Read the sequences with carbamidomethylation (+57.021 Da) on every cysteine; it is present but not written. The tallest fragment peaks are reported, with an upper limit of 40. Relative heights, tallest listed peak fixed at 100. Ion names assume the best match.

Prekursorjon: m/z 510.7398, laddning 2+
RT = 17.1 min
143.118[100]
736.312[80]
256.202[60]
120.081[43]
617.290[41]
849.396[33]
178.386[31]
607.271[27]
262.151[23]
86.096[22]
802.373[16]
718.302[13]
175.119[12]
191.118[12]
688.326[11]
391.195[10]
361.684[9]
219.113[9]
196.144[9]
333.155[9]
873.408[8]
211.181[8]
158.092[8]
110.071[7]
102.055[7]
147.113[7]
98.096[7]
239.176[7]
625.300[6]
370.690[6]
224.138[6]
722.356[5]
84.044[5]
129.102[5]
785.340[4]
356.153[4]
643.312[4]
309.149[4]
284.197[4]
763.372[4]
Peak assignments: imm E-H2O 84.04 | imm E 102.06 | imm F 120.08 | y1-NH3 158.09 | y1 175.12 | a2 191.12 | b2 219.11 | y2 262.15 | y5²⁺ 309.15 | b3 333.16 | y3 391.20 | y5 617.29 | y6 688.33 | y7-NH3 785.34 | y7 802.37 | y8 873.41
Peptide candidates:
- FANAPEESR (prob. 99%)
Calculated monoisotopic mass: 1019.4672 Da | Bonds covered: 7 of 8 | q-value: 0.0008 | Observed mass: 1019.465 Da | Order not shown by the fragments: P5-E6

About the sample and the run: Sample from Homo sapiens. Facial skin collected by microdermabrasion-like sampling; bead-vortex lysis, RapiGest extraction, reduction, alkylation, trypsin digestion, desalting; nanoLC-MS/MS data-dependent acquisition on Orbitrap Fusion Lumos, label-free XIC quantitation in PatternLab V. Experimental condition: material: facial skin (microdermabrasion sample). Digestion enzyme: trypsin. Instrument: Orbitrap Fusion Lumos; fragmentation: HCD.